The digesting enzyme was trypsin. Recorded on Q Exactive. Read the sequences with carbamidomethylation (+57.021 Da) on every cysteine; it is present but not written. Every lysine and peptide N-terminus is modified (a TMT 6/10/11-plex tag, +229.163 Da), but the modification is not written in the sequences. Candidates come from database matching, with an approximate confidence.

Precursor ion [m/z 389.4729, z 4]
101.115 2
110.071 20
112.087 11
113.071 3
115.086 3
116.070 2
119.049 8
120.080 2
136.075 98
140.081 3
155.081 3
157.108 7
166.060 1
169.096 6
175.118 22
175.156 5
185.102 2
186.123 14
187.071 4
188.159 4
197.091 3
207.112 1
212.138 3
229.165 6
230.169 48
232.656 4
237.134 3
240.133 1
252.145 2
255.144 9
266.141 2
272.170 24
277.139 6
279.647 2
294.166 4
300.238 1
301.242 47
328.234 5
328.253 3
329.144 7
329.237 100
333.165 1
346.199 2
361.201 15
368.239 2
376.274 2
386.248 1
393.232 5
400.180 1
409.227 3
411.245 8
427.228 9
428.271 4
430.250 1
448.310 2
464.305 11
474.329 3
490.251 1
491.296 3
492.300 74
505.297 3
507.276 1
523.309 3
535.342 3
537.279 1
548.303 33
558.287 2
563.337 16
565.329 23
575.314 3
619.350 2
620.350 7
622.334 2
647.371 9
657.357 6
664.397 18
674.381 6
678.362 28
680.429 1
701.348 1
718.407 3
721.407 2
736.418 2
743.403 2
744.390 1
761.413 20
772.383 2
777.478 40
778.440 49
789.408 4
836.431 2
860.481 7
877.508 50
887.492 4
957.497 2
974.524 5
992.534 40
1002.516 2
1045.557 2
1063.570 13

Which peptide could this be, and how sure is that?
{"VYADVNVHRPR": "firm"}

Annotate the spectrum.
110.071 immonium H, 112.087 immonium R-NH3, 136.075 immonium Y, 157.108 y1-H2O, 175.118 y1, 187.071 int AD, 230.169 cleaved tag, 237.134 int VH, 255.144 y2-NH3, 272.170 y2, 294.166 int HR, 301.242 a1, 329.144 int DVN, 329.237 b1, 393.232 int VHR, 400.180 int ADVN, 411.245 y3-NH3, 428.271 y3, 464.305 a2, 492.300 b2, 507.276 int NVHR, 535.342 a3, 548.303 y4-NH3, 563.337 b3, 565.329 y4, 647.371 y5-NH3, 664.397 y5, 678.362 b4, 761.413 y6-NH3, 778.440 y6, 860.481 y7-NH3, 877.508 y7, 974.524 y8-H2O, 992.534 y8, 1045.557 y9-H2O, 1063.570 y9

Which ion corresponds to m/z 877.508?
Ion y7 is the peak at m/z 877.508: the last 7 residues (VNVHRPR), charge 1+.

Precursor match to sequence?
Error in ppm: -0.3 (calculated m/z 389.4730).

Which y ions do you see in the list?
y1, y2, y3, y4, y5, y6, y7, y8 and y9.